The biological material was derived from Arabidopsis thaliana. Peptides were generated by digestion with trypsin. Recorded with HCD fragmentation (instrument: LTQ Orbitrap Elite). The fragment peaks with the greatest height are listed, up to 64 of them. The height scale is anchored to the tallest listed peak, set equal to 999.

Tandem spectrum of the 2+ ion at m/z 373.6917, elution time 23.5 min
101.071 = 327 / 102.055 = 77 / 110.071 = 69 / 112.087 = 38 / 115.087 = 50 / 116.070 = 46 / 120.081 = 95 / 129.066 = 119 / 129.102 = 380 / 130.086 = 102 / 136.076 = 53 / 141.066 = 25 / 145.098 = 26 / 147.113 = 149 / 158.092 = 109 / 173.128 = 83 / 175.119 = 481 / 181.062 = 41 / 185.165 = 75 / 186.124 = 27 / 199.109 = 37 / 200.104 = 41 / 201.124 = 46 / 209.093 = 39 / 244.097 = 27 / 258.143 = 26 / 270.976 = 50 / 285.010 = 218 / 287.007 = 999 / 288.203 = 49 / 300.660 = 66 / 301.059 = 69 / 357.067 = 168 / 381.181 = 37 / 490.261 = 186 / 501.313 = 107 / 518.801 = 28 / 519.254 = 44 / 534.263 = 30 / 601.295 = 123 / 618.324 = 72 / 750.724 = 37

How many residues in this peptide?
Peptide length = 7 residues.

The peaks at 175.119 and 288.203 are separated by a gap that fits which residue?
The gap is 113.084, which matches leucine or isoleucine (L/I), residue mass 113.084.

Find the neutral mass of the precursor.
The neutral mass is 745.369 Da, from (m/z − 1.00728) × 2.

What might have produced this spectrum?
GAQDSLR 95%

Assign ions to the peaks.
y(1) 175.12, y(2) 288.20, y(4) 490.26, y(5) 618.32, b(2) 129.07, y(1)-NH3 158.09, y(5)-NH3 601.30, y(5)-H2O 2+ 300.66, a(2) 101.07, R-NH3 immonium 112.09

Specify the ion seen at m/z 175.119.
At m/z 175.119: y(1), corresponding to the last residue (R), charge 1+.